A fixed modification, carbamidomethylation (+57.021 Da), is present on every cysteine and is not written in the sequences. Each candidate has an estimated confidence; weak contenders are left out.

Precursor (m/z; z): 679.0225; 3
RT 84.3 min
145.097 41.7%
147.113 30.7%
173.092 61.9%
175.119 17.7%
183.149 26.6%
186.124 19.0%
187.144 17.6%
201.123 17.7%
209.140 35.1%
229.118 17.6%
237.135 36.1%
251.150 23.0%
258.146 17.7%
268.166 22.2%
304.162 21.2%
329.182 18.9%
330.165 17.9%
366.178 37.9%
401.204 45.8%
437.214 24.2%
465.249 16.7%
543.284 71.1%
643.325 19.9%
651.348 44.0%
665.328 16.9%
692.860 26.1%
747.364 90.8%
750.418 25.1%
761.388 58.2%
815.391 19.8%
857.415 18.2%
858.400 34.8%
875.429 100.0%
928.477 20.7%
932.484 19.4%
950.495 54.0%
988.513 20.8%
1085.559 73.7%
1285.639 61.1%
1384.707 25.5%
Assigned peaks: 147.113 y(1) | 747.364 y(6) | 875.429 y(7) | 988.513 y(8) | 1085.559 y(9) | 543.284 y(9)++ | 1285.639 y(11) | 643.325 y(11)++ | 1384.707 y(12) | 692.860 y(12)++ | 761.388 y(13)++ | 173.092 b(2) | 401.204 b(4) | 651.348 b(6) | 750.418 b(7) | 950.495 b(9) | 258.146 y(2)-H2O | 857.415 y(7)-H2O | 858.400 y(7)-NH3 | 268.166 b(3)-H2O | 932.484 b(9)-H2O | 145.097 a(2) | 201.123 int. ID-CO | 209.140 int. HV-CO | 229.118 int. ID | 237.135 int. HV | 251.150 int. IH | 330.165 int. TID | 366.178 int. DIH | 437.214 int. HVAE | 465.249 int. DIHV
Best hit: ATIDIHVAEPLQGEREEK
Chance of being right: 0.99
Chemical formula: C87H143N25O31
Mass error: +3.7 ppm
Bonds covered: 10 of 17
Residues the ladder does not order: A1-T2, I3-D4, A8-E9, G13-E17

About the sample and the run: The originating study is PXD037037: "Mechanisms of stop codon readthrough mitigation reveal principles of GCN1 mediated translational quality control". Species listed for the study: Caenorhabditis elegans and Homo sapiens. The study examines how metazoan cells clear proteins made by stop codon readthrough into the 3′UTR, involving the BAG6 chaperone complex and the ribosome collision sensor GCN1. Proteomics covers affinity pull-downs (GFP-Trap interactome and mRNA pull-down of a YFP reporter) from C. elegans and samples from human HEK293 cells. Digestion of the proteins employed trypsin. The spectra come from Q Exactive HF, and fragmentation was by HCD.